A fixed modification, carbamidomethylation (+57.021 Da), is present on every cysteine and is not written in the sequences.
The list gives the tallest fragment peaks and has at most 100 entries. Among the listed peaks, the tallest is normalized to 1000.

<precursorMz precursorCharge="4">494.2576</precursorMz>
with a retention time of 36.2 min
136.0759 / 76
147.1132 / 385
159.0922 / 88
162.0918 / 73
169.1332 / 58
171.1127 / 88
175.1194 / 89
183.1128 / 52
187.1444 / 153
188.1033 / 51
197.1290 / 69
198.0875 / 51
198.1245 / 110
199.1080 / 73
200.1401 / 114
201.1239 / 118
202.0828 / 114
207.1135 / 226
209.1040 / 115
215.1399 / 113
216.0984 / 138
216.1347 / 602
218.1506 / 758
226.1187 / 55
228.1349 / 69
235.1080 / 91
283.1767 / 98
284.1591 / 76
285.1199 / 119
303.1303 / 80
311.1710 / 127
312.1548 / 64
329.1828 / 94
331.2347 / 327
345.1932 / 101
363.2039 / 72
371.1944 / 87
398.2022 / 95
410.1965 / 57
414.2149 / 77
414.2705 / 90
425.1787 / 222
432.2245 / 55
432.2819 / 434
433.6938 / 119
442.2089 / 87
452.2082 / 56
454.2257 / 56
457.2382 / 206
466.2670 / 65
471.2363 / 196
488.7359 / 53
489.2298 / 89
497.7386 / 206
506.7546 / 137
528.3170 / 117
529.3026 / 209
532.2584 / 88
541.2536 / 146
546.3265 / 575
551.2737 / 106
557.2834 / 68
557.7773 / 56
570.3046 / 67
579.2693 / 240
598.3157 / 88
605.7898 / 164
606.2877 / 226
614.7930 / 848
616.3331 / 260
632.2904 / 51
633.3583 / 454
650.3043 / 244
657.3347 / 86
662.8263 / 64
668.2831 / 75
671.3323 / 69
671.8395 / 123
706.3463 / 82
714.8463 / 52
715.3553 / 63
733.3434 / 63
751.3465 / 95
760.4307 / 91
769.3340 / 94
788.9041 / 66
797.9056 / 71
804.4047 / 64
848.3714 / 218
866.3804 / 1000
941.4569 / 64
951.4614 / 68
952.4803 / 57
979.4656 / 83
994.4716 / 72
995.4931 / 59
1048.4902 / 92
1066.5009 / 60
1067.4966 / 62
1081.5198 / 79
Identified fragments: 147.1132 -> y1; 159.0922 -> immonium W; 171.1127 -> internal-PT-28; 187.1444 -> internal-TL-28; 188.1033 -> internal-NT-28; 197.1290 -> internal-TL-18; 198.0875 -> internal-NT-18; 198.1245 -> internal-SK-18; 199.1080 -> internal-PT; 200.1401 -> y2-18; 201.1239 -> y2-17; 202.0828 -> internal-SN; 207.1135 -> a2; 209.1040 -> internal-HA; 215.1399 -> internal-TL; 216.0984 -> internal-NT; 216.1347 -> internal-SK; 218.1506 -> y2; 235.1080 -> b2; 285.1199 -> internal-SNT-18; 303.1303 -> internal-SNT; 311.1710 -> internal-NTL-18; 329.1828 -> internal-NTL; 331.2347 -> y3; 345.1932 -> b3-18; 363.2039 -> b3; 410.1965 -> b11(3+); 414.2705 -> y4-18; 425.1787 -> internal-HATD; 432.2819 -> y4; 442.2089 -> internal-PTGW; 452.2082 -> internal-GWHA; 471.2363 -> b8(2+); 506.7546 -> b9(2+); 528.3170 -> y5-18; 529.3026 -> y5-17; 546.3265 -> y5; 557.2834 -> b10(2+); 579.2693 -> internal-PTGWH; 605.7898 -> b11-18(2+); 606.2877 -> b11-18(2+) isotope; 614.7930 -> b11(2+); 616.3331 -> y6-17; 633.3583 -> y6; 650.3043 -> internal-PTGWHA; 662.8263 -> b12-17(2+); 671.3323 -> b12(2+); 714.8463 -> b13(2+); 797.9056 -> y15-17(2+); 804.4047 -> b7; 941.4569 -> b8
Top candidate: FSKPTGWHATDLSNTLAK
Assignment confidence: 0.99
Other possibilities: n/a
Modified residues: none; Chemical formula: C89H136N24O27; Theoretical neutral mass: 1973.0007 Da; Bonds covered: 13 of 17; Source protein: Uncharacterized protein (FUG_LOCUS477522, A0A4E9EII6); Position in protein: 110-127; Species: Gibberella zeae; Residues whose order the peaks leave open: F1-S2, P4-W7

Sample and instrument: Sample origin: Fusarium graminearum. Sample details: extract: stress granule-enriched fraction. enzyme=trypsin. MS instrument: Q Exactive.